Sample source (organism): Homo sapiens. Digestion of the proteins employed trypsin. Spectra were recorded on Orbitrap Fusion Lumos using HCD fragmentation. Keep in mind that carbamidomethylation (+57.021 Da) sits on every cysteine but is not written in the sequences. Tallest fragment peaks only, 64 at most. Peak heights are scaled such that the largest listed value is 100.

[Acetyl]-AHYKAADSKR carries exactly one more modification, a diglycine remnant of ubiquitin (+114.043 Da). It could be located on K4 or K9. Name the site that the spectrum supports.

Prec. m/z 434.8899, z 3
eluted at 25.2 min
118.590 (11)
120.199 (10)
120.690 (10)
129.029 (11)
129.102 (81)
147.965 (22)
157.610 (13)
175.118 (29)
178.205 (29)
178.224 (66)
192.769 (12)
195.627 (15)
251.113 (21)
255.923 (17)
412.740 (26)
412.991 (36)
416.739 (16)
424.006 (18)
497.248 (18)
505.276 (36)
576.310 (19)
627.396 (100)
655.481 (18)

K4 is the site: [Acetyl]-AHYK[GG]AADSKR. Supporting ion data: y3++ at 195.627, y4 at 505.276 and y5 at 576.310. Fit: K4, not K9.

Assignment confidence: 99%
Marked peaks: {"y1": 175.118, "y3++": 195.627, "b2": 251.113, "y4": 505.276, "y5": 576.310}